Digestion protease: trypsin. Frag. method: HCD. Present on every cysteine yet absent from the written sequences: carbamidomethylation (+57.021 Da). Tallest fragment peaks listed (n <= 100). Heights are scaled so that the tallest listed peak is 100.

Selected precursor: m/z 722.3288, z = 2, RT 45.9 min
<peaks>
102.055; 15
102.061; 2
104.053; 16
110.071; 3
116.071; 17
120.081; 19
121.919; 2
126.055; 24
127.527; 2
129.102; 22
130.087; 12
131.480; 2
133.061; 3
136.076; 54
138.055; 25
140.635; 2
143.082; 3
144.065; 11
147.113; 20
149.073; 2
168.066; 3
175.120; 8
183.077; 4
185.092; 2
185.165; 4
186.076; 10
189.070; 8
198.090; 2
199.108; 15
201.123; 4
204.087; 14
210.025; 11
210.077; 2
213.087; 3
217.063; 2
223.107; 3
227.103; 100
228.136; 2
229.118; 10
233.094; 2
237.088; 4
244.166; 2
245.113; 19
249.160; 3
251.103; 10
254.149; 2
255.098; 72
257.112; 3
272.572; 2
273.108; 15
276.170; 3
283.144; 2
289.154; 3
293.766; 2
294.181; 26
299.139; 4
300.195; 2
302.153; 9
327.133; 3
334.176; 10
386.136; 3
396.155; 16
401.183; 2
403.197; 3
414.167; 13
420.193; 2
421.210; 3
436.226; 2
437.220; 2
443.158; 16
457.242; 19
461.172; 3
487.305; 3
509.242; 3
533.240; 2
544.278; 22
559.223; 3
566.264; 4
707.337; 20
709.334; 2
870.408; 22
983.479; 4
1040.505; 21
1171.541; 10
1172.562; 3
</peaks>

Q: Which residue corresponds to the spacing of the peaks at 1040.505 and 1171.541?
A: The difference is 131.036, which corresponds to methionine (M), residue mass 131.040.

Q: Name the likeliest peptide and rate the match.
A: {"[Acetyl]-TEMGLYYSYFK": "confident"}

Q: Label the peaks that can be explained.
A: [(255.098, "b2-H2O"), (136.076, "Y immonium"), (294.181, "y2"), (870.408, "y6"), (129.102, "y1-H2O"), (544.278, "y4"), (1040.505, "y8"), (147.113, "y1"), (707.337, "y5"), (245.113, "a2"), (457.242, "y3"), (120.081, "F immonium"), (116.071, "a1"), (443.158, "b4-H2O"), (104.053, "M immonium"), (396.155, "int YYS-H2O"), (102.055, "E immonium"), (273.108, "b2"), (414.167, "int YYS"), (130.087, "y1-NH3"), (144.065, "b1"), (334.176, "int GLY"), (251.103, "int YS"), (1171.541, "y9"), (302.153, "int MGL"), (189.070, "int MG"), (983.479, "y7"), (299.139, "int YY-CO"), (223.107, "int YS-CO"), (276.170, "y2-H2O"), (386.136, "b3-H2O"), (461.172, "b4"), (327.133, "int YY"), (233.094, "int YS-H2O")]

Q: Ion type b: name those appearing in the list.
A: b1, b2 and b4.

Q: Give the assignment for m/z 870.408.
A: At m/z 870.408 the ion is y6, which denotes the last 6 residues (YYSYFK), charge 1+.